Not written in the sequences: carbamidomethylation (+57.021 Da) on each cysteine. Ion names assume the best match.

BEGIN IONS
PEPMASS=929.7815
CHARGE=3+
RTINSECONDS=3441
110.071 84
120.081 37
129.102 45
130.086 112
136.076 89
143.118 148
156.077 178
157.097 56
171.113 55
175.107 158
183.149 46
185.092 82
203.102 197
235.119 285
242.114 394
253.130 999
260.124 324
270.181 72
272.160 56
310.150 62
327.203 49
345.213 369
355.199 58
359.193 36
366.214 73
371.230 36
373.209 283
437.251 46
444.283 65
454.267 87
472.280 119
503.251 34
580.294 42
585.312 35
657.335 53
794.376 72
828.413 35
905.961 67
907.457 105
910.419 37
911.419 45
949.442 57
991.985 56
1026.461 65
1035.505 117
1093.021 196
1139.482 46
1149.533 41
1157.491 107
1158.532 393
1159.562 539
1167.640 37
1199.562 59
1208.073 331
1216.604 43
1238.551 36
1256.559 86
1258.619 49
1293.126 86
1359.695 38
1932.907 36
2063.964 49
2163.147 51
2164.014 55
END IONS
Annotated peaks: {"437.251": "y4", "905.961": "y17^2", "991.985": "y19^2 +GD", "1035.505": "y20^2 +S", "1093.021": "y21^2 +D", "1158.532": "y22^2 +M", "1208.073": "y23^2 +V", "1293.126": "y25^2 +GI", "203.102": "b2 +TT", "260.124": "b3 +G", "373.209": "b4 +I", "472.280": "b5 +V", "1149.533": "y22-H2O^2", "185.092": "b2-H2O", "242.114": "b3-H2O", "355.199": "b4-H2O", "454.267": "b5-H2O", "585.312": "b6-H2O", "175.107": "a2", "345.213": "a4", "444.283": "a5", "129.102": "internal-GV-CO", "143.118": "internal-GI-CO", "157.097": "internal-GV", "171.113": "internal-GI", "235.119": "internal-PH", "270.181": "internal-GIV", "272.160": "internal-TGI", "371.230": "internal-TGIV", "503.251": "internal-PIYE", "110.071": "imm(H)", "136.076": "imm(Y)"}
Candidate: TTGIVMDSGDGVSHTVPIYEGYALPHA
Assignment confidence: strong
Could also be: none found
Calculated monoisotopic mass: 2786.3221 Da
Explained intensity: 57%
Bonds covered: 9 of 26
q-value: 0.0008
Precursor neutral mass: 2786.323 Da
Cleavage: one end was not made by the enzyme

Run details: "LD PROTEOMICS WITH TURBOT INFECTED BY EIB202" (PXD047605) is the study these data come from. Species: Scophthalmus maximus. Sample conditions: material: liver lipid droplets; time: 48 hours post-injection; treatment: PBS injection (control). Digestion of the proteins employed trypsin. Instrument: Q Exactive HF (fragmentation by HCD).